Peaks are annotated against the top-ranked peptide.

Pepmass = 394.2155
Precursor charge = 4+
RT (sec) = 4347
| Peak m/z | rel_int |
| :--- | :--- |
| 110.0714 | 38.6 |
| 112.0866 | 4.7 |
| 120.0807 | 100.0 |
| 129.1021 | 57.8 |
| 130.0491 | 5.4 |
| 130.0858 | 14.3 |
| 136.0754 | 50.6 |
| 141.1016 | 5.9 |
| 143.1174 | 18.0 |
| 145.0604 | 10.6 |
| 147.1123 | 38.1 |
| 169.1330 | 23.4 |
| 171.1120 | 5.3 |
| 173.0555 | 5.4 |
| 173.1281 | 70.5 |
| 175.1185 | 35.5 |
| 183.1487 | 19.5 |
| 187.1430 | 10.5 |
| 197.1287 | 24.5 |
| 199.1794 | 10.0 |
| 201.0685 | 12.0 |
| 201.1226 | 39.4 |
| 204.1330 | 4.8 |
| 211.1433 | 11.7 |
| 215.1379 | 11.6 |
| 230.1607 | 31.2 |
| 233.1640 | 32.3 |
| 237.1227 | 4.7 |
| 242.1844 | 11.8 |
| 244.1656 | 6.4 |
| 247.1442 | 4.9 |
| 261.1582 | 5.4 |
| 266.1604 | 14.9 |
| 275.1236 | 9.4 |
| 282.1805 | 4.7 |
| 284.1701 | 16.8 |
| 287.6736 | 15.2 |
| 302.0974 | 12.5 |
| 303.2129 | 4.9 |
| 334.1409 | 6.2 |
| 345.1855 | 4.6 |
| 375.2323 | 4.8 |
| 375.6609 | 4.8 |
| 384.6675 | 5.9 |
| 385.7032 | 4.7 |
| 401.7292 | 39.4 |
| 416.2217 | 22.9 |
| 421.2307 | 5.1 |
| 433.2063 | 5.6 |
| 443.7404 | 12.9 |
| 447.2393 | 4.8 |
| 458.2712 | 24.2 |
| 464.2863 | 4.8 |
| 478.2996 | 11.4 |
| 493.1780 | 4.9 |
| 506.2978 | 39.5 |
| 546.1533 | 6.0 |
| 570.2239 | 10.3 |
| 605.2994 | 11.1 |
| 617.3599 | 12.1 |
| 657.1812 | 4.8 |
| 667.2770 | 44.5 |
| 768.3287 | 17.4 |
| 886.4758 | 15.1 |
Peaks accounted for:
* 112.0866 = immonium R-17
* 120.0807 = immonium F
* 175.1185 = y1
* 230.1607 = y3^2+
* 233.1640 = a2
* 261.1582 = b2
* 287.6736 = y4^2+
* 302.0974 = N[Deamidated]GE internal
* 345.1855 = y5^2+
* 401.7292 = y6^2+
* 433.2063 = b4
* 458.2712 = y7^2+
Call: FIN[Deamidated]GEPLIDDKRR
Match probability: 95%
Precursor error: +4.4 ppm
Matched intensity: 27%
Backbone bonds with an ion: 8 of 12
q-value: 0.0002
From protein: Peroxisomal targeting signal receptor (PEX5, P35056)
Protein's organism: Saccharomyces cerevisiae
Neutral mass: 1572.833 Da
Residues whose order the peaks leave open: F1-I2, N3-G4, E5-P6, K11-R12

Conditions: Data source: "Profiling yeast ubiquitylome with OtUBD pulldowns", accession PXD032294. Sample origin: Saccharomyces cerevisiae. The sample: material: whole cell lysate, affinity pulldown eluate; medium: YPD; time: mid-exponential phase. Proteolysis was carried out with trypsin. MS instrument: Q Exactive.